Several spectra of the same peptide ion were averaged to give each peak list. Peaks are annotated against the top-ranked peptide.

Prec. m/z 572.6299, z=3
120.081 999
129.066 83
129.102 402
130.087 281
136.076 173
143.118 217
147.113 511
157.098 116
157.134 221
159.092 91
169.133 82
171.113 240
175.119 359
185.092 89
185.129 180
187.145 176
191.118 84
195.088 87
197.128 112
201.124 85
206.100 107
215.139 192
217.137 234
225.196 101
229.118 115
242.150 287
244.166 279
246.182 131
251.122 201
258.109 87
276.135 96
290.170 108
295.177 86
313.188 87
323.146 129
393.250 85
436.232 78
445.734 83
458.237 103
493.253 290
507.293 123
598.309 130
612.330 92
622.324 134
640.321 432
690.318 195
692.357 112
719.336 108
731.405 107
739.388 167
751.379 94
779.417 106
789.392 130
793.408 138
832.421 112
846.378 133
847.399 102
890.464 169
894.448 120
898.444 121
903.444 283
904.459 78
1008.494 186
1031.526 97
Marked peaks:
ion	m/z
y1	147.113
y2	244.166
y6	692.357
y7	793.408
y8	890.464
y8(2+)	445.734
b2	195.088
b3	323.146
b4	436.232
b5	493.253
b6	640.321
b7	739.388
y1-H2O	129.102
y1-NH3	130.087
a6	612.330
Imm-F	120.081
Best hit: HGQIGFVSPTAEFTPK
Confidence: 0.99
Elemental formula: C79H118N20O23; Calculated mass: 1714.8679 Da; Taxon: Escherichia coli; Order not fixed by the main ion series: H1-G2, A11-T14

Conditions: Sampled organism(s): Escherichia coli. Fragmentation was done with HCD.